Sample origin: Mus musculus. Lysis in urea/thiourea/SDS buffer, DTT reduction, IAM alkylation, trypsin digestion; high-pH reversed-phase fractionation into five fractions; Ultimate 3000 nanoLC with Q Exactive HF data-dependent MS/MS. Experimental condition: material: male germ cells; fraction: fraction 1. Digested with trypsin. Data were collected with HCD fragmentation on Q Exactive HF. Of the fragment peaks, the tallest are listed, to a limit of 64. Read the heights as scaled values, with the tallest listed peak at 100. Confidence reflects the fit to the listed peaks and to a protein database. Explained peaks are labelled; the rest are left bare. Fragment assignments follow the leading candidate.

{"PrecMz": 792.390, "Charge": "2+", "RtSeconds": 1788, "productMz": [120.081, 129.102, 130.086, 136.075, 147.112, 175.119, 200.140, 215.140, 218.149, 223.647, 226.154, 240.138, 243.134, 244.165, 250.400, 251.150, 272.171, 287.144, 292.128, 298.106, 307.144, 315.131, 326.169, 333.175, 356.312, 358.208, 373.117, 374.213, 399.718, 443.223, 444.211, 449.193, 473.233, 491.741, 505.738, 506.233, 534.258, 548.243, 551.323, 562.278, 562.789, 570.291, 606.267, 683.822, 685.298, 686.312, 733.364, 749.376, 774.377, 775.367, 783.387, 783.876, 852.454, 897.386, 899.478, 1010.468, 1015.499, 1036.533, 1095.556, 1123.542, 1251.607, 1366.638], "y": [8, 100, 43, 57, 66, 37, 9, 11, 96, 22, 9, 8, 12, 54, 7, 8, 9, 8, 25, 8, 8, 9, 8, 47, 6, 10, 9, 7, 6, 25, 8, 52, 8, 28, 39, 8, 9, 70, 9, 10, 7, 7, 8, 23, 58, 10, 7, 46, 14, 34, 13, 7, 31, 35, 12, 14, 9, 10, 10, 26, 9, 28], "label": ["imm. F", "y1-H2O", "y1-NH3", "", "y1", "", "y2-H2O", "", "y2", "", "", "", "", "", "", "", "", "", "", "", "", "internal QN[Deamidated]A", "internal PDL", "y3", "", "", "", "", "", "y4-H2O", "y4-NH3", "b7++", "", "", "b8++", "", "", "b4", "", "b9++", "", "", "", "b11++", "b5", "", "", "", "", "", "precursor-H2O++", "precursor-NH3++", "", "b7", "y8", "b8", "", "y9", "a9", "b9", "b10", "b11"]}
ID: FREDHPDLIQN[Deamidated]AK - confident
Modified residues: deamidation on N11; Monoisotopic mass: 1582.7740 Da; Explained intensity: 60%; Bond coverage: 8 of 12; Species: Mus musculus